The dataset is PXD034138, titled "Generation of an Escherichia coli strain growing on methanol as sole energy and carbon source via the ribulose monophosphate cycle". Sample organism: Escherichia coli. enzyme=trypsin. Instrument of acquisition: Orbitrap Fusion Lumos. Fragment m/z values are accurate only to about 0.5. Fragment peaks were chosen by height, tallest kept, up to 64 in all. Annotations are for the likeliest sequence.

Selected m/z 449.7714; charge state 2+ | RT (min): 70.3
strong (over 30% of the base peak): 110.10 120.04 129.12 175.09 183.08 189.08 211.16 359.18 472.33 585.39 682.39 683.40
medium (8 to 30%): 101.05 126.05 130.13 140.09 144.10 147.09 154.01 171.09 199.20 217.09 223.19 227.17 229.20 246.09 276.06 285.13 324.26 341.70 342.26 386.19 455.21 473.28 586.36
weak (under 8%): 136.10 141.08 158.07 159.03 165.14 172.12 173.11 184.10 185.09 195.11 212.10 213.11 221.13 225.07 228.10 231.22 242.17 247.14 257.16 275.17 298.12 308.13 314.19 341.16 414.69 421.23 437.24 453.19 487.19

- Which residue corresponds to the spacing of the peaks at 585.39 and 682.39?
  Gap: 97.00 | Match: proline (P) | Residue mass: 97.05

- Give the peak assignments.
  * 175.09 = y1
* 246.09 = y2
* 359.18 = y3
* 472.33 = y4
* 585.39 = y5
* 682.39 = y6
* 341.70 = y6(2+)
* 217.09 = b2
* 314.19 = b3
* 158.07 = y1-NH3
* 229.20 = y2-NH3
* 341.16 = y3-H2O
* 189.08 = a2
* 473.28 = y4 iso1
* 586.36 = y5 iso1
* 683.40 = y6 iso1

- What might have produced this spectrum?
  SEPLLIAR (confidence 99%)